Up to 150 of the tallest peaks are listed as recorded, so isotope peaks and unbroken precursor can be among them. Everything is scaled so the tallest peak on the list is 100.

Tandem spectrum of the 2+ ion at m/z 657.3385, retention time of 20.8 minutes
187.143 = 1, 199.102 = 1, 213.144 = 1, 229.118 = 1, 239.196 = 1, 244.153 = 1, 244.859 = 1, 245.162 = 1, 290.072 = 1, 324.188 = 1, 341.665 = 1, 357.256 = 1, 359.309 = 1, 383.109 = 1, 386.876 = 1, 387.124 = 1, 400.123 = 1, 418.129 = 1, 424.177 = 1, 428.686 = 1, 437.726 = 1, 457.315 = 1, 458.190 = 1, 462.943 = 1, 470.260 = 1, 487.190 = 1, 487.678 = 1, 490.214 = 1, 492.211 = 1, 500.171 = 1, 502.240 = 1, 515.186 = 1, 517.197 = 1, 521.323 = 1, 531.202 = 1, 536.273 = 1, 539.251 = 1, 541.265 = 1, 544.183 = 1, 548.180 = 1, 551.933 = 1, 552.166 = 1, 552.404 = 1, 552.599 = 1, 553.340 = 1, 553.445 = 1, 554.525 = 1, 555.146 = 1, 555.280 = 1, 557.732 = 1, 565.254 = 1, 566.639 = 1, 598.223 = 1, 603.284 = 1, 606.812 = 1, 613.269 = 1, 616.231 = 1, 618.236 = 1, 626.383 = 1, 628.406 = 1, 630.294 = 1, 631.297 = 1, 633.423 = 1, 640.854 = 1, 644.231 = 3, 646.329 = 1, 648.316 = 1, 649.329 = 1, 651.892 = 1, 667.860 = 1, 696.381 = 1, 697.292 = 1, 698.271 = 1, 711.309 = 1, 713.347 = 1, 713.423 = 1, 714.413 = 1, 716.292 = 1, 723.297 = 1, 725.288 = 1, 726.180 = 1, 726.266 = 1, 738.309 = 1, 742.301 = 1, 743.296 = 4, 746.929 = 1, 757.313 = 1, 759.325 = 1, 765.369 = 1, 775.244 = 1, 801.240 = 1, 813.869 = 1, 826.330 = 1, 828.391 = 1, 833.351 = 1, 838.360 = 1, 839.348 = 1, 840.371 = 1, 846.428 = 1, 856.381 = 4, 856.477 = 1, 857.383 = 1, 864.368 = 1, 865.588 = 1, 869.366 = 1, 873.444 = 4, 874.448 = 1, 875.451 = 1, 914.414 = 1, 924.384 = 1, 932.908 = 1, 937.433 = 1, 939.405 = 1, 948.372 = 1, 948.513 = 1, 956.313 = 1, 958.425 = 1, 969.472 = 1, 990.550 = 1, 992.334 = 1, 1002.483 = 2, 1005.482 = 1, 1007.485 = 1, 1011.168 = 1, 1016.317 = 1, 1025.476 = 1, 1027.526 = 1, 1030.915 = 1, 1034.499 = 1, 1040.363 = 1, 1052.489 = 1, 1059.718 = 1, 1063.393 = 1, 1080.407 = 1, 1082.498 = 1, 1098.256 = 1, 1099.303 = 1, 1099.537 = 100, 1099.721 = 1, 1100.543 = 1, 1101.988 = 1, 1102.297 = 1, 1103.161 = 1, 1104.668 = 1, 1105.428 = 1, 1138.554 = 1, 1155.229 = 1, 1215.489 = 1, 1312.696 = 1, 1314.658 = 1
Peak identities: y6 (713.423) | y7 (873.444) | y8 (1002.483) | y9 (1099.537) | y10^2+ (606.812) | y6-NH3 (696.381) | y9-NH3 (1082.498) | y9-H2O^2+ (541.265) | b6-H2O (711.309) | b8-H2O (939.405) | b9-H2O (1052.489) | a2 (187.143) | internal EV (229.118) | internal QEVL (470.260) | internal PEC[Carbamidomethyl]Q (515.186) | internal PEC[Carbamidomethyl]QE (644.231) | internal PEC[Carbamidomethyl]QEV (743.296) | y7 isotope (874.448) | y7 2nd isotope (875.451) | y9 isotope (1100.543)
Rank 1: TIPEC[Carbamidomethyl]QEVLPK (almost certain, 99%)
Elemental formula: C57H96N14O19S; Theoretical neutral mass: 1312.6697 Da; Bond coverage: 5 of 10; Source protein: Citrate synthase (PDIGIT_LOCUS4129, A0A9W4UB99); Taxon: Periconia digitata; Order taken from the database: Q6-K11

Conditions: Sample species: Periconia digitata. Mycelium ground in liquid nitrogen, sequential Tris/NaCl/urea/guanidine extraction, reduction, alkylation, trypsin digestion, C18 cleanup; nanoUHPLC timsTOF Pro PASEF DDA, Aurora C18 column, 57 min gradient. Experimental condition: strain: Y3 (CNCM I-4278); material: mycelium. The digest was prepared with trypsin. The spectra were recorded on timsTOF Pro.